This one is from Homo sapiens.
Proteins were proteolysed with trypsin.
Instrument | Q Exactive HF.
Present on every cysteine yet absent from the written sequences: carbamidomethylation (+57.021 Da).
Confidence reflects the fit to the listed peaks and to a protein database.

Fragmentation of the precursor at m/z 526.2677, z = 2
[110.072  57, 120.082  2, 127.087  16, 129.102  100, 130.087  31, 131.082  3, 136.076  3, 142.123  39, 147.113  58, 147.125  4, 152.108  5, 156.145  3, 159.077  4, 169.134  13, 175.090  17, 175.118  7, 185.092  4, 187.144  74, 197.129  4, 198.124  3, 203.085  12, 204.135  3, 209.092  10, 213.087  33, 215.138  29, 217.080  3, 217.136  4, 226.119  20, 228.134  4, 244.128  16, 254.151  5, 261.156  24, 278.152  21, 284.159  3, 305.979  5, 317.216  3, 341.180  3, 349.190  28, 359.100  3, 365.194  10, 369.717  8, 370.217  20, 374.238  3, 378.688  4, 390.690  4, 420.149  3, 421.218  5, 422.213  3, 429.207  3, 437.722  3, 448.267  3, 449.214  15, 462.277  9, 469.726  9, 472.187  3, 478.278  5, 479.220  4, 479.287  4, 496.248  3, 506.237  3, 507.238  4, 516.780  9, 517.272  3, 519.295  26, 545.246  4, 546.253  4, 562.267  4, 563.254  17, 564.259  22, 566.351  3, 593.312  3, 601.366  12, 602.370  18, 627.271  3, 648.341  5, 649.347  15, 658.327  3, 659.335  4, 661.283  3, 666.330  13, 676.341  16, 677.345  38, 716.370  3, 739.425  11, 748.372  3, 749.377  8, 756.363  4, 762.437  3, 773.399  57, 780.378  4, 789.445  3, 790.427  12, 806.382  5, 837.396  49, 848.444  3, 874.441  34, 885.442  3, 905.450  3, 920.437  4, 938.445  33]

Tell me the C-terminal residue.
Lysine (K).

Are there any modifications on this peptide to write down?
Yes. Modification entry: oxidation on M5.

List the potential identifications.
ITGNM[Oxidation]GLAMK 0.99

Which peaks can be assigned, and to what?
147.113 y1, 278.152 y2, 349.190 y3, 462.277 y4, 519.295 y5, 666.330 y6, 780.378 y7, 390.690 y7^2+, 837.396 y8, 938.445 y9, 469.726 y9^2+, 215.138 b2, 129.102 y1-H2O, 130.087 y1-NH3, 716.370 y7-CH4SO, 773.399 y8-CH4SO, 874.441 y9-CH4SO, 920.437 y9-H2O, 197.129 b2-H2O, 254.151 b3-H2O, 756.363 b8-H2O, 187.144 a2

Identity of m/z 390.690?
Identity of m/z 390.690: y7^2+ - the last 7 residues (NMGLAMK), charge 2+.